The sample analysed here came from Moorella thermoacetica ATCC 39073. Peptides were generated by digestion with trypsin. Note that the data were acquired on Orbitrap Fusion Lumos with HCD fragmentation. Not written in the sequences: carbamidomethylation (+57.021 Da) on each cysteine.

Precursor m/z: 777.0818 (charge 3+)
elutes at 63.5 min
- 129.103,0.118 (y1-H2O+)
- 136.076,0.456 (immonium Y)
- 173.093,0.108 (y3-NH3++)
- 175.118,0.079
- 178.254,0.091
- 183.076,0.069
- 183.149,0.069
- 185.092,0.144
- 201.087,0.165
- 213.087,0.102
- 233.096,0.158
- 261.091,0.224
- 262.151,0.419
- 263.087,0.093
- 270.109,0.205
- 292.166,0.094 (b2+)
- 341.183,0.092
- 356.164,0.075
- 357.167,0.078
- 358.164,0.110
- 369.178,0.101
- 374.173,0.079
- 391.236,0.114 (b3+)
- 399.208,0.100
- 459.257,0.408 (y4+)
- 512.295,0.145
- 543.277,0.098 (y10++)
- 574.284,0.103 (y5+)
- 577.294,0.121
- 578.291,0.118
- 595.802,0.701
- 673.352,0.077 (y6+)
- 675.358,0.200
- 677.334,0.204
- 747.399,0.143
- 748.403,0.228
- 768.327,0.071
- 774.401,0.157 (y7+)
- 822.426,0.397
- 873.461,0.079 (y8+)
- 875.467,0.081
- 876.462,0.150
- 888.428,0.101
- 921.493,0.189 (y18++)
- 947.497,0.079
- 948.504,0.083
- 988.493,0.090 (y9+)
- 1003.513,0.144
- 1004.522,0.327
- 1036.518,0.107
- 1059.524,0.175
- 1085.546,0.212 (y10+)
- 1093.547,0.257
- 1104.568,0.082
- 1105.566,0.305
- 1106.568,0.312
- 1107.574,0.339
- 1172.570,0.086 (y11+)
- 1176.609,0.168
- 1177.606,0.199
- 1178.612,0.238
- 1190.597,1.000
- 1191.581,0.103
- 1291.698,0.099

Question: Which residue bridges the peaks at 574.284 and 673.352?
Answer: A gap of 99.068 fits valine (V), residue mass 99.068.

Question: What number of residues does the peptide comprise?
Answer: The peptide is 22 residues long.

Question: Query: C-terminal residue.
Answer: K, that is, lysine.

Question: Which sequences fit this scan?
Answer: YKVPIISPSATSPDVTVDPQSK (confidence 0.99)

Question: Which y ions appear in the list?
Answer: y4, y5, y6, y7, y8, y9, y10, y11 and y18.